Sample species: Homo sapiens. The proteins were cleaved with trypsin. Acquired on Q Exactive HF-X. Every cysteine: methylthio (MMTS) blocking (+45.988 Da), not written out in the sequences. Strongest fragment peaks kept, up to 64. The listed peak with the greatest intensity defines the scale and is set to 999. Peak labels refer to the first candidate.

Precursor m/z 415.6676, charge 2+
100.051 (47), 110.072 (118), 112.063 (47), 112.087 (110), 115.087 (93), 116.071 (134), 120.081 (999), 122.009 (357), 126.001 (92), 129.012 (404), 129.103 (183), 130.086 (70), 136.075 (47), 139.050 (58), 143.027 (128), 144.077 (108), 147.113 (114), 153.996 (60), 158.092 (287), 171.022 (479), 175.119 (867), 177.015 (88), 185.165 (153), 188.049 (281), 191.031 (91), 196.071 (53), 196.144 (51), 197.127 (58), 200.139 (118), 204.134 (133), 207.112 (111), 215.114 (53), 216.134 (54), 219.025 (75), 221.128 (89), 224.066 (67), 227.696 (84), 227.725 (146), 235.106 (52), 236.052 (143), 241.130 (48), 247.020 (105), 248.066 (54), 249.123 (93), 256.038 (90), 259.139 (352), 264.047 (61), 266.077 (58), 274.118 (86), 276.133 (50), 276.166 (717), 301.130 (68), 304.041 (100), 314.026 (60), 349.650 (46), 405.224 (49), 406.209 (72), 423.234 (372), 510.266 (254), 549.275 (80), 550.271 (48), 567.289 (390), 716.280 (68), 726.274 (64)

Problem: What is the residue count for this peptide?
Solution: It has 7 residues.

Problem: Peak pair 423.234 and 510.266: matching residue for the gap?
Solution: They sit 87.032 apart, and that matches serine (S) (residue mass 87.032).

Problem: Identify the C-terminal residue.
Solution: Arginine (R)

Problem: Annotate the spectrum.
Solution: 112.087 -> immonium R-NH3, 120.081 -> immonium F, 158.092 -> y1-NH3, 175.119 -> y1, 207.112 -> int. SF-CO, 221.128 -> int. FT-CO, 235.106 -> int. SF, 236.052 -> a2, 247.020 -> b2-NH3, 249.123 -> int. FT, 259.139 -> y2-NH3, 264.047 -> b2, 276.166 -> y2, 304.041 -> b3-NH3, 405.224 -> y3-H2O, 406.209 -> y3-NH3, 423.234 -> y3, 510.266 -> y4, 549.275 -> y5-H2O, 567.289 -> y5, 716.280 -> y6

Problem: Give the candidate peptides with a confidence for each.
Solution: NCGSFTR
Assignment confidence: secure, 99%

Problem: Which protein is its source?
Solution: ATP-citrate synthase (ACLY, P53396), residues 1039 to 1045.

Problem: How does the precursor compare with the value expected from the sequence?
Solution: Taking 415.6678 as the calculated m/z, the error equals -0.5 ppm.

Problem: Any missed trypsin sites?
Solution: None were missed.